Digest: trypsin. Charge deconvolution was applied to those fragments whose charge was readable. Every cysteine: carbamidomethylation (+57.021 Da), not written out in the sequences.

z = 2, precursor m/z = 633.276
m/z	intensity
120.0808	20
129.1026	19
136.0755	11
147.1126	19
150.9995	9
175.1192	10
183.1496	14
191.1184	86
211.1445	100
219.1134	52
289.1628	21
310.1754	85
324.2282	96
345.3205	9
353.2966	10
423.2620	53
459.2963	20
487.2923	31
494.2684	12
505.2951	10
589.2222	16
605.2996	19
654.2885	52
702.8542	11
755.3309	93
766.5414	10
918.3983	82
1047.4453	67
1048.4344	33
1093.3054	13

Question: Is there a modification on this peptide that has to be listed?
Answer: Negative.

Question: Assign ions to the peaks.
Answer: 175.12 (y1 +R); 289.16 (y2 +N); 654.29 (y5 +SYD); 755.33 (y6 +T); 918.40 (y7 +Y); 1047.45 (y8 +E); 219.11 (b2 +AF); 191.12 (a2); 120.08 (immonium F); 136.08 (immonium Y)

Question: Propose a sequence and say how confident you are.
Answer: AFEYTSYDNR (secure, 99%)

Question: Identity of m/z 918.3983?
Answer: m/z 918.3983, ion y7, the last 7 residues (YTSYDNR), charge 1+.

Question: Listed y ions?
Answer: y1, y2, y5, y6, y7 and y8.

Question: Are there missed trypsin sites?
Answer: No.